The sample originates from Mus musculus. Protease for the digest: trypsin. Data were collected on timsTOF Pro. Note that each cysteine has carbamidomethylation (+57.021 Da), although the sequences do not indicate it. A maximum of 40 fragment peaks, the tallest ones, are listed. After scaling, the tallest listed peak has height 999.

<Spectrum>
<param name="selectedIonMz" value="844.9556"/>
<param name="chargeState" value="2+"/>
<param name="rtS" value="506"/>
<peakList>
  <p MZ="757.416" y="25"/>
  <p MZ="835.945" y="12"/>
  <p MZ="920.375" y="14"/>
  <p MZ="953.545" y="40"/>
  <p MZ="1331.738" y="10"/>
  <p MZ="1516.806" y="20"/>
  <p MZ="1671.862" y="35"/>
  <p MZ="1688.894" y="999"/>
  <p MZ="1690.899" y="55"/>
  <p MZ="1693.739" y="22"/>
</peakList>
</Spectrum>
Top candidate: ATGQSYKPVPAVQSQK
Posterior probability: 0.90
Mods: none
Chemical formula: C74H121N21O24
Precursor mass error: +4.3 ppm
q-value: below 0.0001
From protein: Calcium-dependent secretion activator 2 (Cadps2, Q8BYR5)
Protein positions: 592-607
Measured neutral mass: 1687.897 Da
Peak identities: 757.416 = y7, 953.545 = y9, 1331.738 = y12, 1516.806 = y14, 835.945 = prec-H2O^2, 1688.894 = prec